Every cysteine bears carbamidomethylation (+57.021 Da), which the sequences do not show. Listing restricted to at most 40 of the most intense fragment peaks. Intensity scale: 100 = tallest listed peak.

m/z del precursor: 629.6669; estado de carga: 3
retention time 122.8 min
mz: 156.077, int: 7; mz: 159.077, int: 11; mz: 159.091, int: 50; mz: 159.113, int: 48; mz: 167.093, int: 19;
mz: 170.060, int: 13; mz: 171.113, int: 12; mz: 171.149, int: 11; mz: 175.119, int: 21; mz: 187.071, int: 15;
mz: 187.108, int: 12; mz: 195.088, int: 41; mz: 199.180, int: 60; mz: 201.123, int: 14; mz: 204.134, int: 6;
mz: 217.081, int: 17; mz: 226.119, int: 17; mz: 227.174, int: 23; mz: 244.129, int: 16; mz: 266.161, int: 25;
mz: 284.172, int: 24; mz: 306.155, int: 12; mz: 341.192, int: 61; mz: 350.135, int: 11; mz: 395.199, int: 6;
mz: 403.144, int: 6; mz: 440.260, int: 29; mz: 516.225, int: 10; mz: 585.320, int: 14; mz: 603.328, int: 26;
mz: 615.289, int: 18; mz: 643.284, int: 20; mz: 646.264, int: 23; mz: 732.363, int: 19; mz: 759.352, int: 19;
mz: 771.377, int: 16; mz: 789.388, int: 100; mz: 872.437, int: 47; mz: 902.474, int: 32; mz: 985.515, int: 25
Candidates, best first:
1) LLDKDTGELLGEYVGHK (confident)
Mods: none | Chemical formula: C84H135N21O28 | Mass error: +0.2 ppm | Matched intensity: 69% | Taxon: Mus musculus
Peak labels: [(789.388, "y7"), (341.192, "y3"), (199.180, "a2"), (872.437, "b8"), (195.088, "int. GH"), (902.474, "y8"), (440.260, "y4"), (603.328, "y5"), (985.515, "b9"), (266.161, "y2-H2O"), (284.172, "y2"), (227.174, "b2"), (167.093, "int. GH-CO"), (732.363, "y6"), (217.081, "int. DT"), (771.377, "y7-H2O"), (244.129, "int. DK"), (187.071, "int. GE"), (585.320, "b5"), (171.113, "int. LG"), (350.135, "int. GEY"), (159.077, "int. TG"), (403.144, "int. DTGE"), (395.199, "y7++")]

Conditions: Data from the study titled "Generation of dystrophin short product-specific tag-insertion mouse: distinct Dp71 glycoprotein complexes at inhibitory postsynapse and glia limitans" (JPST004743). The analysed material came from Mus musculus. Peptides were produced with trypsin as the protease. Spectra were recorded on Q Exactive using HCD fragmentation.